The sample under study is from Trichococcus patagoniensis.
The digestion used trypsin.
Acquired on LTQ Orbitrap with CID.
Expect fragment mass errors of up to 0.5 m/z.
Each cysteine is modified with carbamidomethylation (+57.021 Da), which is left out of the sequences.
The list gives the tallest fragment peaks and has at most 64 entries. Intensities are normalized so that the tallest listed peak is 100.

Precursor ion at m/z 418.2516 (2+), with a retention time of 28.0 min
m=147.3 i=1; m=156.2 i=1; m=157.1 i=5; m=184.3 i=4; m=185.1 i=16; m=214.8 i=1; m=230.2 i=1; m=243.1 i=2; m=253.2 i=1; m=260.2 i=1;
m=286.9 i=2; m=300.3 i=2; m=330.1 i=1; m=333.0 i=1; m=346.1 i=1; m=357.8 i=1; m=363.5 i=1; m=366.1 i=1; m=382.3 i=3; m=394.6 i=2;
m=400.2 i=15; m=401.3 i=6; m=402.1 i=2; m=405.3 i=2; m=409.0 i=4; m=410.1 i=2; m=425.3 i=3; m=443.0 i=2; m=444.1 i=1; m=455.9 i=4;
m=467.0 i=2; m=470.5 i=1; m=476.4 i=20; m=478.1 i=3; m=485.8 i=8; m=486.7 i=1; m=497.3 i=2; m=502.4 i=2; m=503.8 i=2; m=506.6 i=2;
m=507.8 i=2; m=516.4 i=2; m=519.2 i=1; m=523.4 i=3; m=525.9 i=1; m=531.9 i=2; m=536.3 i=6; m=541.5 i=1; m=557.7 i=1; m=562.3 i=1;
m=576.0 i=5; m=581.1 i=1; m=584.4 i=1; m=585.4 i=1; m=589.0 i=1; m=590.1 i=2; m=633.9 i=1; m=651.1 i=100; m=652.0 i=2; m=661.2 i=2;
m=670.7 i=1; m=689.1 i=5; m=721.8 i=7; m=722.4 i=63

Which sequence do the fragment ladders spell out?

Charge 2+ and m/z 418.2516 put the neutral mass of the precursor at 834.489 Da.

y series (read from the C-terminus; start 19.018, water plus a proton):
y(n) 536.3: +517.3 = an unread stretch
y(n) 651.1: +114.8 = D
y(n) 722.4: +71.3 = A
Last y -> MH+ (whole peptide): 113.1 = L/I

In the b series, reading runs from the N-terminus and begins at a proton (1.007):
b2 185.1: +184.1 = a gap that fits A + L/I, or P + S (order open)
b(n) 576.0: +390.9 = an unread stretch
b(n) 689.1: +113.1 = L/I
How far from the last b ion to MH+ minus water? 128.4 = K/Q

b 576.0 plus y 536.3 differs from the neutral mass plus two protons by 275.8 = a gap that fits E + F, or E + M(+15.99), or L/I + Y (order open)

Reading, N- to C-terminus: LAD{275.8}L(K/Q) (unresolved stretches are given as masses). Read L as L or I.

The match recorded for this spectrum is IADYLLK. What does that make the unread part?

YL accounts for the 275.8 gap (calc. 276.147).
The whole peptide comes to 834.485 Da, against 834.489 measured.

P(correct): 95%
Explained peaks:
  157.1 a2
  185.1 b2
  536.3 y4
  576.0 b5
  651.1 y5
  652.0 y5 M+1
  689.1 b6
  722.4 y6